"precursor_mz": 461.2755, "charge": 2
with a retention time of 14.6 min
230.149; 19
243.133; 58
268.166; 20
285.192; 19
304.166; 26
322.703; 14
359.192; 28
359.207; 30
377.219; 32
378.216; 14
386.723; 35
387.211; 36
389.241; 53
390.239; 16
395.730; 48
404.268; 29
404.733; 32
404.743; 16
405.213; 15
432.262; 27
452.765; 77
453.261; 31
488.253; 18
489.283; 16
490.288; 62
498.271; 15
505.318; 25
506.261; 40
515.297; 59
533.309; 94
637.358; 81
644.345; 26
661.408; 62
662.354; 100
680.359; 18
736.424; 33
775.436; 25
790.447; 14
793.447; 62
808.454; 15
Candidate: KGVFTKEL
Confidence in the match: very high
Modifications: none | Chemical formula: C43H72N10O12 | Calculated mass: 920.5331 Da | Bond coverage: 7 of 7 | Source protein: Peroxiredoxin-6 (Prdx6, O08709) | Protein positions: 204-211 | Species: Mus musculus | Observed mass: 920.536 Da
Fragment assignments: 533.309: b5, 637.358: y5, 452.765: precursor-NH3^2, 490.288: y4, 661.408: b6, 793.447: y7, 515.297: b5-H2O, 243.133: y2-H2O, 389.241: y3, 395.730: b7^2, 506.261: internal FTKE, 387.211: b7-NH3^2, 386.723: b7-H2O^2, 736.424: y6, 377.219: internal FTK, 359.207: internal FTK-H2O, 404.268: a4, 359.192: internal TKE, 432.262: b4, 304.166: internal GVF, 505.318: a5, 775.436: y7-H2O, 268.166: b3-NH3, 230.149: internal TK, 285.192: b3, 405.213: internal GVFT, 790.447: b7

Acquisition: The sample comes from Mus musculus. Conditions of this sample: material: plasma; extract: endogenous peptide extract. The peptides were not produced by a protease digestion step. Instrument of acquisition: timsTOF HT.